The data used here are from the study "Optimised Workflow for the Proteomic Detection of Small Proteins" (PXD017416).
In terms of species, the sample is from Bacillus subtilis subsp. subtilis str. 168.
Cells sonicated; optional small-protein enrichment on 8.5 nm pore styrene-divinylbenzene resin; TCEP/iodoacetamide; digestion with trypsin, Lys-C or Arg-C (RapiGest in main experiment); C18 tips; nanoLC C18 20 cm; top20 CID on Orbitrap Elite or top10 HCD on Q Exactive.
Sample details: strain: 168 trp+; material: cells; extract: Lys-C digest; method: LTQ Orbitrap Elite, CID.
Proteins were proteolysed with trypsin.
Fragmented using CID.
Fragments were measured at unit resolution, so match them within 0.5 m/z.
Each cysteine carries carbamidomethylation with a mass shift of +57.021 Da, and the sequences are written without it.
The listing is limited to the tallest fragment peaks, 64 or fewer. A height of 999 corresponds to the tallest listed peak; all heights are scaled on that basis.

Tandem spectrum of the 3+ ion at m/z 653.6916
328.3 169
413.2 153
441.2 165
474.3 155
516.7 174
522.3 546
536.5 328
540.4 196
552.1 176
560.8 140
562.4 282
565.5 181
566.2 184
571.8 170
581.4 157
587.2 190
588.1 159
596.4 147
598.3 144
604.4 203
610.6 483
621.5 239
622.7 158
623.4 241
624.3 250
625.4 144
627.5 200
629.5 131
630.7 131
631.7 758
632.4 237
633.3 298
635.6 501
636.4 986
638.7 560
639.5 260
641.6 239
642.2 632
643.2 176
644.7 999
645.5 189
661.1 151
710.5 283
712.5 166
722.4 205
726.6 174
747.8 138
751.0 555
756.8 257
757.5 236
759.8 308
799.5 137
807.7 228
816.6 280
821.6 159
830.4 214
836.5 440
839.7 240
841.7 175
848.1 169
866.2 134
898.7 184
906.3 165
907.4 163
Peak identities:
y4	522.3
b12-H2O++	610.6
y7	836.5
y14++	759.8
b11++	562.4
y15++	816.6
y5	621.5
y6	722.4
b7	726.6
b3	328.3
b4	441.2
b16++ or b8-H2O	821.6
y10++	560.8
y16++	866.2
Best hit: LDVIGNNIANVNTVGFK[+43.0058]K
Confidence: likely
Alternative assignments: LDVIGNNIANVNTVGFKK[+43.0058] - unlikely
Neutral mass: 1958.053 Da